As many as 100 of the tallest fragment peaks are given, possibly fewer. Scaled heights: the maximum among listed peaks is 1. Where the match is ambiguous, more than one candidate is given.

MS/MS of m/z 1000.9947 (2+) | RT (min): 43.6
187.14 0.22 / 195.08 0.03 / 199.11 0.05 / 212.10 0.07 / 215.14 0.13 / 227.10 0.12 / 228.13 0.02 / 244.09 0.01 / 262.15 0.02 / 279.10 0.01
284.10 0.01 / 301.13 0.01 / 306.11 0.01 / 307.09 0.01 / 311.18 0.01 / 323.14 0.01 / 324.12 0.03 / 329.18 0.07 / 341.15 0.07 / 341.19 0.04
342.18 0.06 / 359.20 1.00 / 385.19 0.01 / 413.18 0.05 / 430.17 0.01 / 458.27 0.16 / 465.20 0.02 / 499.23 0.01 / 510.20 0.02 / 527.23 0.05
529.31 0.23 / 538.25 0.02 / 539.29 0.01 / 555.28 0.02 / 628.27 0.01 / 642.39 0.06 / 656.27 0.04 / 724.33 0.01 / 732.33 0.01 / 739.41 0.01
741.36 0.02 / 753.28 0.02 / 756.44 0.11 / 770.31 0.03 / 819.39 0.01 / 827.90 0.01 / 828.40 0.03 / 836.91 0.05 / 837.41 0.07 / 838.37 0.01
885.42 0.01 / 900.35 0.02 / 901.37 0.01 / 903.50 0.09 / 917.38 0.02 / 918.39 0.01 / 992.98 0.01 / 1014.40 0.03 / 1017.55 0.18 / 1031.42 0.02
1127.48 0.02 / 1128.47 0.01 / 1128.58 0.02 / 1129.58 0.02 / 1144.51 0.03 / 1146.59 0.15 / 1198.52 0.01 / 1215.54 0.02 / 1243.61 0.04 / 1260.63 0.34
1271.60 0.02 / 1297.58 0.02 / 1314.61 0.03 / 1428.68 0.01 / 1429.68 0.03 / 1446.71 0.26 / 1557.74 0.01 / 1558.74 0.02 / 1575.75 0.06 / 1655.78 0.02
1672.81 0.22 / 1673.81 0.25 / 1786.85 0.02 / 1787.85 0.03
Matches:
#1 TLNPEWNENFNIAVPSR: 99%
Modifications: none | Mass error: -0.2 ppm | Bond coverage: 14 of 16 | From protein: Putative lipid-binding protein (CTHT_0056130, G0SC68) | Residues: 1138-1154 | Observed mass: 1999.975 Da | Order not shown by the fragments: T1-L2, S16-R17
Identified fragments:
a(2) 187.14
internal PE-CO 199.11
internal NP 212.10
b(2) 215.14
internal PE 227.10
internal LN 228.13
internal NE 244.09
y(2) 262.15
internal WN 301.13
internal NPE-H2O 323.14
b(3) 329.18
internal NPE 341.15
y(3)-H2O 341.19
y(3)-NH3 342.18
y(3) 359.20
internal PEW 413.18
internal EWN 430.17
y(4) 458.27
internal NPEW 527.23
y(5) 529.31
b(5)-NH3 538.25
b(5) 555.28
y(6) 642.39
internal PEWNE 656.27
b(6)-NH3 724.33
y(7)-NH3 739.41
b(6) 741.36
y(7) 756.44
internal PEWNEN 770.31
y(14)-H2O²⁺ 827.90
y(14)-NH3²⁺ 828.40
y(14)²⁺ 836.91
y(14)²⁺ M+1 837.41
b(7)-NH3 838.37
y(15)-NH3²⁺ 885.42
y(8) 903.50
y(9) 1017.55
y(10)-H2O 1128.58
y(10)-H2O M+1 1129.58
y(10) 1146.59
y(11)-NH3 1243.61
y(11) 1260.63
y(12)-NH3 1429.68
y(12) 1446.71
y(13)-H2O 1557.74
y(13)-NH3 1558.74
y(13) 1575.75
y(14)-NH3 1655.78
y(14) 1672.81
y(14) M+1 1673.81
y(15) 1786.85
y(15) M+1 1787.85

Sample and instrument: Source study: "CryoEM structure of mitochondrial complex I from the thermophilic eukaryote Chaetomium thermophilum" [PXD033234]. The sample is from Thermochaetoides thermophila. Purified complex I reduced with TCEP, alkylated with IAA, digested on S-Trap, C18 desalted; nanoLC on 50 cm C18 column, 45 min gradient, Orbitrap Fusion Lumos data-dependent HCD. The sample: material: purified mitochondrial complex I. Digestion was done with trypsin. Measured on Orbitrap Fusion Lumos (HCD).